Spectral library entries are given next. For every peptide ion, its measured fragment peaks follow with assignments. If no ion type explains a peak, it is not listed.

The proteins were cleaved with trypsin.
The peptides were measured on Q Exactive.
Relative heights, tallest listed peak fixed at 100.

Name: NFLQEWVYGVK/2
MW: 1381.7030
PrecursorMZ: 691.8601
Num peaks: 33
101.071 9 immonium Q
120.081 53 immonium F
129.102 10 y1-H2O
130.087 8 y1-NH3
136.076 26 immonium Y
147.113 18 y1
159.092 6 immonium W
234.124 100 a2
240.098 5 int(QE-H2O)
242.151 7 int(LQ)
246.182 5 y2
258.109 8 int(QE)
262.119 32 b2
286.177 6 y3-NH3
303.203 24 y3
316.130 6 int(EW)
320.161 4 int(VYG)
357.194 7 b3-H2O
358.178 5 b3-NH3
371.192 7 int(LQE)
375.203 25 b3
415.197 5 int(EWV)
444.188 10 int(QEW)
466.267 64 y4
543.258 4 int(QEWV)
557.274 3 int(LQEW)
565.335 23 y5
751.414 36 y6
880.457 44 y7
990.507 5 y8-H2O
991.490 31 y8-NH3
1008.517 42 y8
1121.602 41 y9
Match probability: 0.99